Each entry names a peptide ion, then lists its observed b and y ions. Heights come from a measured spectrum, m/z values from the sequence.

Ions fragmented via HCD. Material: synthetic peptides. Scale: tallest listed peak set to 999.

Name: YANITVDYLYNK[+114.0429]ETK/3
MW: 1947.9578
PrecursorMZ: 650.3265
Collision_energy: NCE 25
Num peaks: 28
147.113 110 y1
235.108 589 b2
248.160 150 y2
349.151 390 b3
367.196 20 y5++
377.203 60 y3
448.727 160 y6++
462.235 110 b4
505.269 80 y7++
586.801 80 y8++
619.341 170 y4
644.314 200 y9++
662.351 20 b6
693.849 100 y10++
733.384 529 y5
744.372 500 y11++
777.378 210 b7
800.914 200 y12++
857.936 509 y13++
893.455 190 y14++
896.447 999 y6
940.441 130 b8
1009.531 300 y7
1053.525 60 b9
1172.595 150 y8
1287.622 290 y9
1386.690 80 y10
1487.738 110 y11

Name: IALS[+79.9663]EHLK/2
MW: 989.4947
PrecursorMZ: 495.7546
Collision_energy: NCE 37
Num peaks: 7
147.113 999 y1
185.128 539 b2
260.197 230 y2
397.256 410 y3
526.298 220 y4
693.297 120 y5
877.418 110 y7

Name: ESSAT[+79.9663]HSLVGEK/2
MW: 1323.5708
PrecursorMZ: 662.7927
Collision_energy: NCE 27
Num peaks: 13
147.113 460 y1
217.082 60 b2
276.155 130 y2
304.114 90 b3
333.177 999 y3
432.245 360 y4
545.329 130 y5
554.755 879 y10++
598.271 649 y11++
769.420 330 y7
992.408 270 b9
1021.471 80 y9
1178.473 140 b11

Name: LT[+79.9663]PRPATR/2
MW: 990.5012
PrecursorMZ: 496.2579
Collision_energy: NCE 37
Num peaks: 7
175.119 160 y1
222.632 10 y4++
276.167 10 y2
300.682 10 y5++
349.209 999 y6++
444.257 380 y4
697.410 20 y6

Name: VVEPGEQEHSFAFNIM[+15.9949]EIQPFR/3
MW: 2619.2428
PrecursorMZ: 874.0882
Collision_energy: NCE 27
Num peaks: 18
175.119 29 y1
199.144 385 b2
328.187 100 b3
419.240 257 y3
468.734 29 y7++
525.276 100 y8++
547.299 128 y4
660.383 86 y5
786.360 43 b14++
789.425 128 y6
936.461 228 y7
1049.545 57 y8
1098.513 29 y18++
1147.039 999 y19++
1163.588 114 y9
1211.560 228 y20++
1261.094 29 y21++
1310.656 86 y10

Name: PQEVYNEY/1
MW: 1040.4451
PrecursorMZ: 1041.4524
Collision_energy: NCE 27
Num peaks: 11
226.119 420 b2
311.124 20 y2
355.161 999 b3
425.167 70 y3
454.230 839 b4
588.230 40 y4
617.293 380 b5
687.298 40 y5
731.336 180 b6
816.341 20 y6
860.378 280 b7

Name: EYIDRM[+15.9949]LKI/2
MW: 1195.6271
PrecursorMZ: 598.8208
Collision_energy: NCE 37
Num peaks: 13
132.102 303 y1
260.197 999 y2
293.113 963 b2
373.281 107 y3
452.768 89 y7++
533.273 214 b8++
534.299 125 y8++
676.417 196 y5
677.325 553 b5
791.444 571 y6
824.361 339 b6
904.528 571 y7
937.445 464 b7

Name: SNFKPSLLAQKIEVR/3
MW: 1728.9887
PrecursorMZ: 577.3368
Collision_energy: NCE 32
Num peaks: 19
175.119 140 y1
274.187 200 y2
403.230 80 y3
422.256 30 y7++
477.246 390 b4
478.798 40 y8++
516.314 190 y4
535.340 70 y9++
578.856 120 y10++
627.382 999 y11++
644.409 200 y5
691.430 40 y12++
772.468 190 y6
774.414 40 b7
843.505 270 y7
956.589 140 y8
1069.673 40 y9
1156.705 70 y10
1253.758 30 y11